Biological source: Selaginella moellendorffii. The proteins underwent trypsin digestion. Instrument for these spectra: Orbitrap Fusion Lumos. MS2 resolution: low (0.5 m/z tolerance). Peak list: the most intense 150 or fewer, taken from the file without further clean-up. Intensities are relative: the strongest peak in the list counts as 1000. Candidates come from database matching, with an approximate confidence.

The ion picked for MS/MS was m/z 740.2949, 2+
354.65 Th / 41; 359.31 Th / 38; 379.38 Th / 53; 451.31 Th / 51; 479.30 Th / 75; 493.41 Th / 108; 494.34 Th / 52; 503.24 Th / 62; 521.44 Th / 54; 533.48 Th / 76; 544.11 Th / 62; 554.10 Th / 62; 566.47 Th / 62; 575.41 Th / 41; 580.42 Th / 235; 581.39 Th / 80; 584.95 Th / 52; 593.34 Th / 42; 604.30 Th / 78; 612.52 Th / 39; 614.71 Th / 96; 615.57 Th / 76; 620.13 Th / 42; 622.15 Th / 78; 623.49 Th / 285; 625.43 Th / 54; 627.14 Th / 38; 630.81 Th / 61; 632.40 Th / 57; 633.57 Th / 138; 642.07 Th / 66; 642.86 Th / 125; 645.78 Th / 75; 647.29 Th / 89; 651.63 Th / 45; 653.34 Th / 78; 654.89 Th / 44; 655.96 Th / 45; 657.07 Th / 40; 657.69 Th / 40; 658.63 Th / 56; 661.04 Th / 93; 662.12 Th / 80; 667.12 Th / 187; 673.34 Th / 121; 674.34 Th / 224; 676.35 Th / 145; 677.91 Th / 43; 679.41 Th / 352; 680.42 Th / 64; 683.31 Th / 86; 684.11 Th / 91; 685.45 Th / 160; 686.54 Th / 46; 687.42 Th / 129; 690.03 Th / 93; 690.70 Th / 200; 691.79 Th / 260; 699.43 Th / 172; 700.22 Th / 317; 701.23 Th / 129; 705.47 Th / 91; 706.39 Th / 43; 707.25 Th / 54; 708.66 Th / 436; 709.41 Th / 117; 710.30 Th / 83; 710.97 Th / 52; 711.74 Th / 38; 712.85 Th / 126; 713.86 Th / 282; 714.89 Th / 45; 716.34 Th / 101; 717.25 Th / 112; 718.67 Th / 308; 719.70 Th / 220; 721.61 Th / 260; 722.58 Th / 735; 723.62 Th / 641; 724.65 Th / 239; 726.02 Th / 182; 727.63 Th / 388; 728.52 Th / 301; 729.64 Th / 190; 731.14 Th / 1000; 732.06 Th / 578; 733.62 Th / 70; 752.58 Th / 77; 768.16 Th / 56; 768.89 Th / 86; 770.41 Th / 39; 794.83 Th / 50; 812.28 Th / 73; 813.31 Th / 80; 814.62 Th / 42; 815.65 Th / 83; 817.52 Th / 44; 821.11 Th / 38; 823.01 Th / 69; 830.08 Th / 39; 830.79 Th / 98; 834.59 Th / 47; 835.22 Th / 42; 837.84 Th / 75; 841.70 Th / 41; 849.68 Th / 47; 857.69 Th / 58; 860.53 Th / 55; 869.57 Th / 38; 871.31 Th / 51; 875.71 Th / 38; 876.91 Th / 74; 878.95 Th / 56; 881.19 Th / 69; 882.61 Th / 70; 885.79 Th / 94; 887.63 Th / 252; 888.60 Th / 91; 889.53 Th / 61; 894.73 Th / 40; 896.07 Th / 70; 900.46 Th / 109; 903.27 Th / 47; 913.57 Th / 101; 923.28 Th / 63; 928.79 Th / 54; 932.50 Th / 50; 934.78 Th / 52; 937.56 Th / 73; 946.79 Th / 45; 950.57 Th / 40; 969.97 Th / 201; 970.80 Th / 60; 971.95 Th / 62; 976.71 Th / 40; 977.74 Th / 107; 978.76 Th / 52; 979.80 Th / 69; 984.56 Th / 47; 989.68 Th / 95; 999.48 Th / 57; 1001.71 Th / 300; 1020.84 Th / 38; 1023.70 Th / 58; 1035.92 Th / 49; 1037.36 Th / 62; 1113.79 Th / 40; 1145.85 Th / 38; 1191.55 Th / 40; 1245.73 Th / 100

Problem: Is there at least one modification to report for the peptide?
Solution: Yes, the peptide carries oxidation on M11.

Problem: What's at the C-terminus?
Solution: Arginine [R].

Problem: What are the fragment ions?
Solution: y3 +M[Oxidation]GR 379.38, y4 +N 493.41, y5 +S 580.42, y8 +GSY 887.63, y9 +N 1001.71, y11 +DE 1245.73, y11++ 623.49, b4 479.30, b5 +N 593.34, b8 +GSY 900.46, y8-H2O 869.57, b5-H2O 575.41, b6-H2O 632.40, b8-H2O 882.61, precursor-H2O++ 731.14, y5 M+1 581.39, y8 M+1 888.60

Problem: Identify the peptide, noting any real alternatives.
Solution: AYDENGSYSNM[Oxidation]GR (very strong)

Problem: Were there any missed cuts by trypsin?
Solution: The peptide contains none.